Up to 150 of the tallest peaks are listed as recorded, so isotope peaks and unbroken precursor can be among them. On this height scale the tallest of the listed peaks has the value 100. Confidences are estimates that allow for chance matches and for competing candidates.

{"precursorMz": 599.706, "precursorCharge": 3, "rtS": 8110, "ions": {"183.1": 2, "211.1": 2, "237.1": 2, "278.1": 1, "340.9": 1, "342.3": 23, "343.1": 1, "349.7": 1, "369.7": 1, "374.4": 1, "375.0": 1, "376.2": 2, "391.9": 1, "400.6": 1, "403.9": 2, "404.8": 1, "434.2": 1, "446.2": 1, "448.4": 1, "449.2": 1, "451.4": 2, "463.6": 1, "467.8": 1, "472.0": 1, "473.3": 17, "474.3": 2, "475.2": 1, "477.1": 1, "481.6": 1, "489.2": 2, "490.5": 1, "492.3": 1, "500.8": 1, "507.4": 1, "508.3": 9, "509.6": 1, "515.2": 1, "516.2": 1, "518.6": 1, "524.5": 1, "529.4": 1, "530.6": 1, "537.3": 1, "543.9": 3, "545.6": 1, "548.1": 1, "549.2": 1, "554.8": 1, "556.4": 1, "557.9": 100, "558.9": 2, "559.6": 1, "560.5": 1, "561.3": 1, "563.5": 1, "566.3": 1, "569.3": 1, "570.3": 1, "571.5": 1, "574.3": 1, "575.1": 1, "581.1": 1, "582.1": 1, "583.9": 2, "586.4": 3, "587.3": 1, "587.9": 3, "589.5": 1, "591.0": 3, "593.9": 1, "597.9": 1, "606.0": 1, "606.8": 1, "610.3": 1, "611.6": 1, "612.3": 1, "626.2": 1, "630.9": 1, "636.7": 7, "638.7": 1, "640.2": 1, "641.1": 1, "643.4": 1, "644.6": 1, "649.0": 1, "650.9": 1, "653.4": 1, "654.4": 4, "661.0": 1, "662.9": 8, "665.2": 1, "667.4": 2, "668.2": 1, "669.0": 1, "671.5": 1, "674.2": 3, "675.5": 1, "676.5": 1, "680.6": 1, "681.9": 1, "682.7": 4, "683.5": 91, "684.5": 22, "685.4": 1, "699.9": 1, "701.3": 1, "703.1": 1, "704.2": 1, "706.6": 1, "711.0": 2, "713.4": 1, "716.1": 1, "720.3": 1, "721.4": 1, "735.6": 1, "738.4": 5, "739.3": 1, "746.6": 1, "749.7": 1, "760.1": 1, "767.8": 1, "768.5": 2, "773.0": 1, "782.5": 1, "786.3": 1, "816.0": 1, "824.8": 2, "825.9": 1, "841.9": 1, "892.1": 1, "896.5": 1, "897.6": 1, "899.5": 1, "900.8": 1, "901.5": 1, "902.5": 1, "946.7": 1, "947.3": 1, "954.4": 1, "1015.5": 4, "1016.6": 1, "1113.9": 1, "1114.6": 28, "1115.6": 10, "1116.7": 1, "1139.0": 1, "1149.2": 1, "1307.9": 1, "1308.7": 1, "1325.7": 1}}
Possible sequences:
1. (+229.16)-VLGPAAYNVPLPK(+229.16), almost certain, 99%
Mods: a TMT 6/10/11-plex tag on the N-terminus and a TMT 6/10/11-plex tag on K13; Formula: C80[13C]8H143N17[15N]2O20; Monoisotopic mass: 1796.0966 Da; Matched intensity: 76%; Protein: MICOS complex subunit MIC60 (IMMT, Q16891); Protein positions: 89-101; Taxon: Homo sapiens; Observed mass: 1796.096 Da; Termini: one end was not made by the enzyme; Order not shown by the fragments: V1-A5
Annotated peaks:
237.1,y2²⁺
342.3,y4²⁺
376.2,y1
451.4,b7²⁺
473.3,y2
474.3,y2 isotope
508.3,b8²⁺
557.9,b9²⁺
586.4,y3
587.3,y3 isotope
662.9,b11²⁺
667.4,b5
683.5,y4
684.5,y4 isotope
738.4,b6
739.3,b6 isotope
1015.5,b8
1016.6,b8 isotope
1114.6,b9
1115.6,b9 isotope

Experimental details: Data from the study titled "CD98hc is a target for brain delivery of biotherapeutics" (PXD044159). Sampled organism(s): Homo sapiens. Digest: trypsin. The mass spectrometer used was Orbitrap Fusion, with CID as the fragmentation method. MS2 resolution: low (0.5 m/z tolerance).